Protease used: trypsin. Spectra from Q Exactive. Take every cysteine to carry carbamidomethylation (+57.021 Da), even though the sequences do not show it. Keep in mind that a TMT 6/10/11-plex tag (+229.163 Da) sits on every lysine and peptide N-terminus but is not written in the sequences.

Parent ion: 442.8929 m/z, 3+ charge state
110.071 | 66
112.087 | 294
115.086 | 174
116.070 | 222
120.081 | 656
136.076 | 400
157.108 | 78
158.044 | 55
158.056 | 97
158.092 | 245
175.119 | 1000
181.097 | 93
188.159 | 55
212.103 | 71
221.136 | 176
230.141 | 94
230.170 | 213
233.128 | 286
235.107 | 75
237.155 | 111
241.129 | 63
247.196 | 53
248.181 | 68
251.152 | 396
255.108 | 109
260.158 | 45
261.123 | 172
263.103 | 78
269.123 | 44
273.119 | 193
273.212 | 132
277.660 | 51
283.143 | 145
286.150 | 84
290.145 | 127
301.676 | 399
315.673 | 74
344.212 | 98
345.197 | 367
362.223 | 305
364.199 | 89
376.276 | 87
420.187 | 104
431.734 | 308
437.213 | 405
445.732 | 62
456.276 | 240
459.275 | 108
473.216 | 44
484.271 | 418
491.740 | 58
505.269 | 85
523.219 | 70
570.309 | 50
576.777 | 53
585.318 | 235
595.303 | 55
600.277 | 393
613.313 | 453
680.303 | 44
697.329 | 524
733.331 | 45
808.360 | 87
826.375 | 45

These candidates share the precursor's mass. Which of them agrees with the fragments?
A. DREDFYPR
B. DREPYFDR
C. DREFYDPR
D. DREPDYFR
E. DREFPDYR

B; DREPYFDR.

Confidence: 0.99
Assigned peaks:
y1 175.12
imm F 120.08
y5 697.33
b3-NH3 613.31
b2-NH3 484.27
y3 437.21
imm Y 136.08
b2 2+ 251.15
y4 600.28
b1 345.20
imm R-NH3 112.09
PY-CO internal 233.13
y1-NH3 158.09
intact tag 230.17
y2-NH3 273.12
PY internal 261.12
y2 290.15
y3-NH3 420.19
b4 2+ 364.20
y6-H2O 808.36
RE internal 286.15
y1-H2O 157.11
FD internal 263.10
FD-CO internal 235.11
b3 2+ 315.67
PYFD internal 523.22
b5 2+ 445.73
y7 2+ 491.74
b7 2+ 576.78
y6 826.38
y5-NH3 680.30